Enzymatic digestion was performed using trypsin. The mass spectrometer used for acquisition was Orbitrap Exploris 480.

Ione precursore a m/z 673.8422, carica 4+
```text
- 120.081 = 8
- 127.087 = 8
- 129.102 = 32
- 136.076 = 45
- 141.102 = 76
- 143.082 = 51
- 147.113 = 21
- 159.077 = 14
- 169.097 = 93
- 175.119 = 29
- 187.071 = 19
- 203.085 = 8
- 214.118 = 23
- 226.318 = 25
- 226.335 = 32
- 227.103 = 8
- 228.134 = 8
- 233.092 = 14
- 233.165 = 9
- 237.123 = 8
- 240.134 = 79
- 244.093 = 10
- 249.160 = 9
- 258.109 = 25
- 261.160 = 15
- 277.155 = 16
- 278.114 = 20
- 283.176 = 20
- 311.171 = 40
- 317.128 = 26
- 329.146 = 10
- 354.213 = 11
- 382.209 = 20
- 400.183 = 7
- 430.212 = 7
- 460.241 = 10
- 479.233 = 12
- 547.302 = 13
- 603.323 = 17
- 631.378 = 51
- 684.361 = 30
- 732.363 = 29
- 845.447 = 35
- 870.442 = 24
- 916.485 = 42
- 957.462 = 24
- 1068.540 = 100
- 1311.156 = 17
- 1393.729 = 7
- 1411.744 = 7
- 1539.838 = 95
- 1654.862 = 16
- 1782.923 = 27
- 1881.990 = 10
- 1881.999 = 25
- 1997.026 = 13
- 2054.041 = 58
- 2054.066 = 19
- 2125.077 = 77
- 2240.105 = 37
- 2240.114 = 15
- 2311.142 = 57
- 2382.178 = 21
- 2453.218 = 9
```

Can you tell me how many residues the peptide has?
27 residues long.

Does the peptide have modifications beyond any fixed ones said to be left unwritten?
None.

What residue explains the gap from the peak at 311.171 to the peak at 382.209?
Subtraction gives 71.038, which matches the residue mass of alanine (A) (71.037).

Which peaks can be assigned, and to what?
147.113	y1 +K
1539.838	y14
1654.862	y15 +D
1782.923	y16 +Q
1881.990	y17 +V
1997.026	y18 +D
2054.041	y19 +G
2125.077	y20 +A
2240.105	y21 +D
2311.142	y22 +A
2382.178	y23 +A
2453.218	y24 +A
1311.156	y26^2 +PA
169.097	b2 +AP
240.134	b3 +A
311.171	b4 +A
382.209	b5 +A
129.102	y1-18
141.102	a2
283.176	a4
354.213	a5
143.082	AA internal
159.077	TG internal
187.071	AD internal
214.118	AAA internal
227.103	PE internal
228.134	VQ internal
244.093	QD internal
258.109	AAD internal
329.146	AAAD internal
400.183	GDVQ internal
120.081	immonium F

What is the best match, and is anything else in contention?
APAAAADAGDVQDPERFPGLRGPTGQK - very strong, 99%

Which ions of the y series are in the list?
y1, y14, y15, y16, y17, y18, y19, y20, y21, y22, y23, y24 and y26.